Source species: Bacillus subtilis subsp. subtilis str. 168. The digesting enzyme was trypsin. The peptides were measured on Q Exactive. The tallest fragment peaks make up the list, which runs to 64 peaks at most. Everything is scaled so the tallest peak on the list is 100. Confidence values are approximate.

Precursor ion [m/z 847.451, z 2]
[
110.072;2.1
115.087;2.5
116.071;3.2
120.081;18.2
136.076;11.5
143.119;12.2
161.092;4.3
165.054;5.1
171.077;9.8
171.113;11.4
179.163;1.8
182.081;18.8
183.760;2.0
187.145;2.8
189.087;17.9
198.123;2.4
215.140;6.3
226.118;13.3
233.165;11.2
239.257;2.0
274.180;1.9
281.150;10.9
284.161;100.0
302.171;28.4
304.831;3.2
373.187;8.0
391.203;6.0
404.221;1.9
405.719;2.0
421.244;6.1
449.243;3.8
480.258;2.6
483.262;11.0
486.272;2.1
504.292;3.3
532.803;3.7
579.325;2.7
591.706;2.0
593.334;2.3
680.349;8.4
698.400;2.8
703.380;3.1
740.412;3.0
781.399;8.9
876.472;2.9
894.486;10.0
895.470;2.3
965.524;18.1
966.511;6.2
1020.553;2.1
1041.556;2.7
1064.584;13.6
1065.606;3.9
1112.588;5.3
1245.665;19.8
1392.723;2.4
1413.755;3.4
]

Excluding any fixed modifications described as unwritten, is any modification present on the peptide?
No, none to report.

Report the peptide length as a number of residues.
The peptide is 15 residues long.

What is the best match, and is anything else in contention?
  STIFPQFIGHTIAVY (prob. 99%)

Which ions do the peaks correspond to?
Imm-H = 110.072 | Imm-F = 120.081 | Imm-Y = 136.076 | internal IG-28 = 143.119 | a2 = 161.092 | b2-18 = 171.077 | internal IG = 171.113 | y1 = 182.081 | internal TI-28 = 187.145 | b2 = 189.087 | internal PQ-28 = 198.123 | internal TI = 215.140 | internal PQ = 226.118 | y2 = 281.150 | b3-18 = 284.161 | b3 = 302.171 | internal FPQ = 373.187 | a4 = 421.244 | b4 = 449.243 | internal IFPQ = 486.272 | internal PQFIGH = 680.349 | y6 = 703.380 | y9 = 1020.553 | y11 = 1245.665 | y12 = 1392.723 | b13 = 1413.755

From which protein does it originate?
Small ribosomal subunit protein uS19 (rpsS, P21476), residues 38 to 52.

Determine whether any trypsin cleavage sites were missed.
No missed sites.

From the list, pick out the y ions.
y1, y2, y6, y9, y11 and y12.

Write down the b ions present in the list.
b2, b3, b4 and b13.